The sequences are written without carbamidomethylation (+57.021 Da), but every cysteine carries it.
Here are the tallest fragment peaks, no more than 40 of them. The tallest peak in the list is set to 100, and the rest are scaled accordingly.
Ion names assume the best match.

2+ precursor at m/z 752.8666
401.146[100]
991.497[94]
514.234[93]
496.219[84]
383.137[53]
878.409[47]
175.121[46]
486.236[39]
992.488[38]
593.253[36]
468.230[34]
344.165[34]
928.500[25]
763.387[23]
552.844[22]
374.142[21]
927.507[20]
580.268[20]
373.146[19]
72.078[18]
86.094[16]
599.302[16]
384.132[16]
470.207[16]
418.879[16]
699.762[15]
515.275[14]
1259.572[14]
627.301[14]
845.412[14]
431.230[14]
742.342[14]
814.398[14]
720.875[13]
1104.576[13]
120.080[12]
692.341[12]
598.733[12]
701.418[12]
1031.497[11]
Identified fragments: immonium L/I (86.09), y1 (175.12), b4-H2O (383.14), b4 (401.15), a5 (486.24), b5-H2O (496.22), b5 (514.23), b6 (627.30), y5 (692.34), b7 (742.34), y6 (763.39), y7 (878.41), y8 (991.50), y9 (1104.58), b11 (1259.57)
Candidate sequences:
- [-17.0265]-QGMTILDALM[+15.9949]WAR (99%)
Formula: C66H105N17O19S2 | Monoisotopic mass: 1503.7214 Da | Precursor mass error: -1.8 ppm | Intensity explained: 58% | Bond coverage: 7 of 12 | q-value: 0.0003 | Protein: Succinate dehydrogenase (sdhB, I3R8D6) | Residues: 83-95

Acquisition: The specimen is from Haloferax mediterranei ATCC 33500. The sample: strain: R-4 (ATCC 33500); material: membrane fraction (detergent micelles); genotype: wild type; treatment: anaerobic with 50 mM nitrate (denitrifying); time: 6 days anaerobic incubation; medium: 20% salt water with 0.5% yeast extract; extract: Triton X-100 solubilised membrane proteins; method: reversed-phase peptide LC, positive ESI QTOF, Auto MS/MS. Digestion protease: trypsin. Ions fragmented via CID.